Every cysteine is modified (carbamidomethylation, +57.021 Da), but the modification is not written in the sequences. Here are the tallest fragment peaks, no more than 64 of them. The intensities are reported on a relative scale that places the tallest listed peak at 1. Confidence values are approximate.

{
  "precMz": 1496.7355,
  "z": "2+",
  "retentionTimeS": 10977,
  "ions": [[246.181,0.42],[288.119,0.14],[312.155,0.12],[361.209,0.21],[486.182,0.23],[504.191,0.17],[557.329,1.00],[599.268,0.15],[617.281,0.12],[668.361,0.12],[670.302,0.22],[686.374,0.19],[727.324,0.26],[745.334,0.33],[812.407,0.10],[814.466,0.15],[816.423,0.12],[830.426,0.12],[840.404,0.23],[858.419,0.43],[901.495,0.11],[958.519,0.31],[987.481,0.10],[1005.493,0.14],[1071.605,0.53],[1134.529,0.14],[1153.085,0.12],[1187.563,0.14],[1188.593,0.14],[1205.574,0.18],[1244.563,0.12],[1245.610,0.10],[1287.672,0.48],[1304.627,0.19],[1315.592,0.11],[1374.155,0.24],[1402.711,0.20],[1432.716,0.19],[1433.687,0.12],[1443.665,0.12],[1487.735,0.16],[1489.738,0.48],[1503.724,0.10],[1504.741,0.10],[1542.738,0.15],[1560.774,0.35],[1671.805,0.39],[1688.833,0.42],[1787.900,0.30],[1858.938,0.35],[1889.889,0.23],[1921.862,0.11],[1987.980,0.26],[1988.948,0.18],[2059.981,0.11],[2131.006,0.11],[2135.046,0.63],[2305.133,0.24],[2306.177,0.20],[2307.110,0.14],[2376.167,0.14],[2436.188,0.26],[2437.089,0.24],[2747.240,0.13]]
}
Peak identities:
246.181  y2
288.119  int E(me)SG
312.155  int PVD
361.209  y3
486.182  b5-H2O
504.191  b5
557.329  y5
599.268  b6-H2O
617.281  b6
668.361  y6-H2O
670.302  b7-H2O
686.374  y6
727.324  b8-H2O
745.334  b8
814.466  y7
830.426  a9
840.404  b9-H2O
858.419  b9
901.495  y8
958.519  y9
987.481  b10-H2O
1005.493  b10
1071.605  y10
1134.529  b11
1153.085  y22^2+
1187.563  b12-H2O
1188.593  y23^2+
1205.574  b12
1287.672  y12
1304.627  b13
1374.155  b27^2+
1402.711  y13
1432.716  b14
1487.735  precursor-H2O^2+
1489.738  y14
1503.724  b15
1542.738  y15-H2O
1560.774  y15
1671.805  y16-NH3
1688.833  y16
1787.900  y17
1858.938  y18
1921.862  b19
1987.980  y19
2135.046  y20
2305.133  y22
2307.110  b23
2376.167  y23
2436.188  b24
2747.240  b27
Likeliest peptide: SE(me)SGEIAGIFEAVQASDTDLGSKEPVDVK
Match confidence: 0.45
Next best: SESGE(me)IAGIFEAVQASDTDLGSKEPVDVK 0.45
The doubt is over which residue is modified.
Measured neutral mass: 2991.456 Da

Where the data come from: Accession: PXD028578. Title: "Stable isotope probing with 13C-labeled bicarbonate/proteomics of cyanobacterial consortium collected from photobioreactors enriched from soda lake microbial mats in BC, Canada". Organism: Phormidium sp. OSCR. The sample: material: cell pellet; treatment: 13C-bicarbonate (2% 13C); setting: stirred photobioreactor, 16:8 h light:dark. Protein cleavage by trypsin. Fragmentation: HCD; instrument: Q Exactive.